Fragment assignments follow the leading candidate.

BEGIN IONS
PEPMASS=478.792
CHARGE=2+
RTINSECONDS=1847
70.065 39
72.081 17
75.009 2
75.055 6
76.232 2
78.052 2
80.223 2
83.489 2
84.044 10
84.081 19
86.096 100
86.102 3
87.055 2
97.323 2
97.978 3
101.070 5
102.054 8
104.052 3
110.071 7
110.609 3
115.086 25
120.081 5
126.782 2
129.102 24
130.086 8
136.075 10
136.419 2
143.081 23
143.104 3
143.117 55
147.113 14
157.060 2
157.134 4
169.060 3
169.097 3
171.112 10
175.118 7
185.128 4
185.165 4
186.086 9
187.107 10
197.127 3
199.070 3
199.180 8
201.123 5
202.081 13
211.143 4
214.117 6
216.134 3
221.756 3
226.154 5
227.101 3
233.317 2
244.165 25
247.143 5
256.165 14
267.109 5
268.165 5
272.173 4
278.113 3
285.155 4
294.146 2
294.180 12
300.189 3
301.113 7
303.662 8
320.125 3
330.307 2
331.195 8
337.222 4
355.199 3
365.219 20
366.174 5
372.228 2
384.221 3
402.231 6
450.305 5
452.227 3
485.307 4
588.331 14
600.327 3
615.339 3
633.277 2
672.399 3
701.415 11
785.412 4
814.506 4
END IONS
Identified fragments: 147.113 -> y_1 +K | 244.165 -> y_2 +P | 331.195 -> y_3 +S | 402.231 -> y_4 +A | 588.331 -> y_5 +K[+58.0055] | 701.415 -> y_6 +L | 814.506 -> y_7 +L | 143.081 -> b_2 +AA | 256.165 -> b_3 +L | 129.102 -> y_1-H2O | 130.086 -> y_1-NH3 | 226.154 -> y_2-H2O | 384.221 -> y_4-H2O | 115.086 -> a_2 | 157.134 -> AL-CO internal | 185.128 -> AL internal | 300.189 -> LK[+58.0055] internal | 70.065 -> immonium P | 84.081 -> immonium K-NH3 | 86.096 -> immonium L/I
Leading candidate: AALLK[+58.0055]ASPK (fair)
Neutral mass: 955.569 Da

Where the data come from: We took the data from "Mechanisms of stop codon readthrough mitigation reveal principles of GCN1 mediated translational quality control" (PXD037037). The study covers Caenorhabditis elegans and Homo sapiens. The peptides result from digestion with trypsin. Data were collected with HCD fragmentation on Q Exactive HF.